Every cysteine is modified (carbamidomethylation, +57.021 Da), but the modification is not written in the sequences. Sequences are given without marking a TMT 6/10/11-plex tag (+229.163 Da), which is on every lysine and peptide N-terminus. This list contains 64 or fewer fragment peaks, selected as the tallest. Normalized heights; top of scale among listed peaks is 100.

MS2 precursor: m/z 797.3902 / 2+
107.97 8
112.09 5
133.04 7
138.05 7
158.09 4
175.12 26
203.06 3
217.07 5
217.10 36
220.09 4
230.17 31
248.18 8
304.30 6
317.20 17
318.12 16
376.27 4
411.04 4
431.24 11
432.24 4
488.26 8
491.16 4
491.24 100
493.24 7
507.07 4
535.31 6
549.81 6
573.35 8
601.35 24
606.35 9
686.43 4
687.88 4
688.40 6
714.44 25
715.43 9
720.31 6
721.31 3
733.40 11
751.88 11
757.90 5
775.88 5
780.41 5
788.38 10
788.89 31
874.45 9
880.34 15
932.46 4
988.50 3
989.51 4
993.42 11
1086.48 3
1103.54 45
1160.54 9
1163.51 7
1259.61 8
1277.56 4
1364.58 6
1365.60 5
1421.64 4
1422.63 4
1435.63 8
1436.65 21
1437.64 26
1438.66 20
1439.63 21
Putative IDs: {"SNGLICGGN[Deamidated]GVCR": "99%"}
Mods: deamidation on N9
Calculated mass: 1592.7602 Da
Backbone bonds with an ion: 11 of 12
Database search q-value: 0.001
From protein: Integrin beta-1 (Itgb1, P49134)
Position in protein: 564-576
Taxon: Rattus norvegicus
Measured neutral mass: 1592.766 Da
Marked peaks: [(175.12, "y1"), (491.24, "y4"), (720.31, "y7"), (880.34, "y8"), (993.42, "y9"), (1163.51, "y11"), (1277.56, "y12"), (317.20, "b1"), (431.24, "b2"), (488.26, "b3"), (601.35, "b4"), (714.44, "b5"), (988.50, "b8"), (1103.54, "b9"), (1160.54, "b10"), (1259.61, "b11"), (158.09, "y1-17"), (318.12, "y2-17"), (573.35, "a4"), (686.43, "a5"), (788.38, "precursor-18(2+)"), (788.89, "precursor-17(2+)"), (112.09, "R-17 immonium"), (133.04, "C(cam) immonium"), (230.17, "intact tag"), (989.51, "b8+i")]

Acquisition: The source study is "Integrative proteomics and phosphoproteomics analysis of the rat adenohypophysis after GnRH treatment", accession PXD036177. The biological source of the sample is Rattus norvegicus. Sample details: material: adenohypophysis; multiplexed conditions: negative control and GnRH (gonadorelin) treated. Peptides were generated by digestion with trypsin. Spectra were recorded on Q Exactive HF using HCD fragmentation.